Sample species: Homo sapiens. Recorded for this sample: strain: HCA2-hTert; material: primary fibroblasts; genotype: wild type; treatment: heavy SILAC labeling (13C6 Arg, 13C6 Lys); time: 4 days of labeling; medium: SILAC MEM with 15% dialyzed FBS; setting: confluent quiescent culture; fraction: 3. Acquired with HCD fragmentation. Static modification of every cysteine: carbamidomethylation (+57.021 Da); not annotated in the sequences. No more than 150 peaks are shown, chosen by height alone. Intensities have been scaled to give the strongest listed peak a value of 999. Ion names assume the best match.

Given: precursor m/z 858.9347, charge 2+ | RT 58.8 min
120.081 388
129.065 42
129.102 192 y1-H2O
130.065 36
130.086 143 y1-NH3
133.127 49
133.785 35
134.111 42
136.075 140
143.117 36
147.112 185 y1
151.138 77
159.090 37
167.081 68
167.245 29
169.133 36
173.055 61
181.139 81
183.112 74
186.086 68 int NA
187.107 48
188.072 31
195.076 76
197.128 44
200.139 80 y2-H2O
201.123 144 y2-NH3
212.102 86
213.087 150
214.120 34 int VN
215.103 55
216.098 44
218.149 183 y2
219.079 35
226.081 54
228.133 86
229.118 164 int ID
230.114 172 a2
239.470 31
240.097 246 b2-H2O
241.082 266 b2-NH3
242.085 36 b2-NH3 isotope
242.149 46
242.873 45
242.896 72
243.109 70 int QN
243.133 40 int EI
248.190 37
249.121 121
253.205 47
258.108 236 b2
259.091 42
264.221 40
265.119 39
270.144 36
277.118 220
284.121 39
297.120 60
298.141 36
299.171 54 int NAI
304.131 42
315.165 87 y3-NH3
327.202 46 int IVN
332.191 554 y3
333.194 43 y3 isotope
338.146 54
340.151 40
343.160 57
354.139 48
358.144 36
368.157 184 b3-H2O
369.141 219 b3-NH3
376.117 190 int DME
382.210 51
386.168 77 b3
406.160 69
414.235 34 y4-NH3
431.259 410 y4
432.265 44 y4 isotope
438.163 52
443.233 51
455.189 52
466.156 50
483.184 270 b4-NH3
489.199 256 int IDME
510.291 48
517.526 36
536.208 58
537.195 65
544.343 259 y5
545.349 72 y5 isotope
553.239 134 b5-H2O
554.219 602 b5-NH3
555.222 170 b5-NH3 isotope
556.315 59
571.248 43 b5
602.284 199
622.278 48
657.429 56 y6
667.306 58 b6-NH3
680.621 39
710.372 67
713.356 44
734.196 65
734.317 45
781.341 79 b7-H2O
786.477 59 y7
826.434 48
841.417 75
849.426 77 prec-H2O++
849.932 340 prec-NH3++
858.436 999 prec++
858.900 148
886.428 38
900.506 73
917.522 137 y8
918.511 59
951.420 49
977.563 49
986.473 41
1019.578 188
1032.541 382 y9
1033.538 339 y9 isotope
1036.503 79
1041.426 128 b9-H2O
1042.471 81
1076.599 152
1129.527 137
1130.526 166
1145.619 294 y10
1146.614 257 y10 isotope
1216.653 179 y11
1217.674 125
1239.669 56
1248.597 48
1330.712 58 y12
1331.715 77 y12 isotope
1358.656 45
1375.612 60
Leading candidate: QEQNAIDMEIIVNAK isolated at M+1, 0.90
Mods: none
Monoisotopic mass: 1714.8560 Da
Explained intensity: 62%
Backbone bonds with an ion: 13 of 14
Protein: UTP--glucose-1-phosphate uridylyltransferase (UGP2, Q16851)
Protein positions: 343-357
Species: Homo sapiens
Order not fixed by the main ion series: Q1-E2